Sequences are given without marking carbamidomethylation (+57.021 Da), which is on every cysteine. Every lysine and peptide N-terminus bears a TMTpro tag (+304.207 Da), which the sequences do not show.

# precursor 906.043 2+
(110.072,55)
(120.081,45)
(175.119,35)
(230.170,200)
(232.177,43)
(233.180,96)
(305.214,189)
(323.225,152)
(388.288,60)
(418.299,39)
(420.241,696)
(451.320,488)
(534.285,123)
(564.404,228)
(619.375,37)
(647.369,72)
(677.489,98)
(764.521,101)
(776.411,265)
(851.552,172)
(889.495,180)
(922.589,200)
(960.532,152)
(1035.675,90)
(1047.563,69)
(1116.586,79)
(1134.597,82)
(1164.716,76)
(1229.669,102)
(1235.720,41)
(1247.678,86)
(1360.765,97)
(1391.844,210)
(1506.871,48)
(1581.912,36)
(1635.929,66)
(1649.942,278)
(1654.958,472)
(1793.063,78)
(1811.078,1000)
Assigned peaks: y1 (451.320), y2 (564.404), y3 (677.489), y4 (764.521), y5 (851.552), y6 (922.589), y7 (1035.675), y8 (1164.716), y10 (1391.844), b1 (420.241), b2 (534.285), b3 (647.369), b4 (776.411), b5 (889.495), b6 (960.532), b7 (1047.563), b8 (1134.597), b9 (1247.678), b10 (1360.765), b8-H2O (1116.586), b9-H2O (1229.669), a3 (619.375), precursor (1811.078), intact tag (305.214)
Leading candidate: N(deam)NIEIASSILK
Posterior probability: 99%
Mods: deamidation on N1 | Chemical formula: C68[13C]14H141N15[15N]4O25 | Bond coverage: 10 of 10 | Protein's organism: Python bivittatus | Residues whose order the peaks leave open: none

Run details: Taxon: Python bivittatus. Conditions of this sample: material: heart ventricle tissue; mixed: pooled feeding timepoints (TMT multiplex). Proteolysis: trypsin. The peptides were measured on Q Exactive HF-X. Multiply charged fragments may be listed at their singly charged m/z, since the data were charge-deconvoluted.